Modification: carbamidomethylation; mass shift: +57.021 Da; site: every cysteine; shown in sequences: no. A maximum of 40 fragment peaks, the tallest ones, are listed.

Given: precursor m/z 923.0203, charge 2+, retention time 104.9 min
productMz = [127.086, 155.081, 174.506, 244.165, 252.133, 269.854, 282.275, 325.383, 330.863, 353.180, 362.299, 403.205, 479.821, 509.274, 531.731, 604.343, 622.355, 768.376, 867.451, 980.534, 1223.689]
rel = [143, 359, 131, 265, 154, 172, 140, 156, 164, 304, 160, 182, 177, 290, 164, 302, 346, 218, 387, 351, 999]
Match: GPPTGVLPLLDEEAVLPK, 90%
Modifications: none; Formula: C85H141N19O26; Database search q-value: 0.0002; Protein match: Myosin-1 (MYO1, P08964); Neutral mass: 1844.026 Da
Assignments: 244.165 is y2 +PK, 1223.689 is y11, 155.081 is b2 +GP, 252.133 is b3 +P, 353.180 is b4 +T, 509.274 is b6 +GV, 622.355 is b7 +L, 604.343 is b7-H2O, 127.086 is a2

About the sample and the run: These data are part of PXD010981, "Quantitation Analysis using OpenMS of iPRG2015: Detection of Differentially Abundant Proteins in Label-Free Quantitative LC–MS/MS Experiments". The sample comes from Saccharomyces cerevisiae. Experimental condition: strain: S288c (ATCC 204508); material: tryptic digest of whole cells with spiked-in protein digests; spike-in mixture: sample 1. Digested with trypsin. Instrument = Q Exactive; fragmentation = HCD.